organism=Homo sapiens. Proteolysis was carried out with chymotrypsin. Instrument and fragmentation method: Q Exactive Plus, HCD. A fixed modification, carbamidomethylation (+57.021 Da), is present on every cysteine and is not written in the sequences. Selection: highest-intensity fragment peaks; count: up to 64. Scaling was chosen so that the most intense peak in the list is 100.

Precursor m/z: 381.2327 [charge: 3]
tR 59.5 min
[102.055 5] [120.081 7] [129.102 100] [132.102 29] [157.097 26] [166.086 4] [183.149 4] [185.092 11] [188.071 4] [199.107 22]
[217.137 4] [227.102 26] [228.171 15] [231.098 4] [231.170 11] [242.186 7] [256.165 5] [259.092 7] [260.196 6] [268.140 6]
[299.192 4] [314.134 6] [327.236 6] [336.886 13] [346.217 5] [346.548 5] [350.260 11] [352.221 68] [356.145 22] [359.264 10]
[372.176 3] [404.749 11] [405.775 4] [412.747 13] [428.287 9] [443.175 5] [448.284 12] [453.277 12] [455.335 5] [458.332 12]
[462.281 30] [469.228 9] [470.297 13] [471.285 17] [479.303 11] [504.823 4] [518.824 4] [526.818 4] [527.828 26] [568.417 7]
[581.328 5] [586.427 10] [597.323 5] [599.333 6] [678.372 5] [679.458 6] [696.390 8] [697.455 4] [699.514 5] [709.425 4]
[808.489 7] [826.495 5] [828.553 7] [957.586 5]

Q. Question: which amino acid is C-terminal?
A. Leucine or isoleucine (L/I)

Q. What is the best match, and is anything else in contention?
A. SPEELKVKVL
Confidence: high, 99%

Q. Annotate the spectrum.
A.
imm E 102.055
y(1) 132.102
a(2) 157.097
b(2) 185.092
y(2) 231.170
b(3) 314.134
internal-VKV 327.236
y(6) 2+ 350.260
y(9) 3+ 352.221
internal-PEE 356.145
y(3) 359.264
internal-EEL 372.176
y(7)-H2O 2+ 405.775
b(4) 443.175
internal-KVKV 455.335
y(4) 458.332
internal-PEEL 469.228
y(8)-H2O 2+ 470.297
y(8) 2+ 479.303
y(9)-H2O 2+ 518.824
y(9) 2+ 527.828
y(5) 586.427
internal-PEELK 597.323
internal-PEELKV 696.390
y(6) 699.514
y(7) 828.553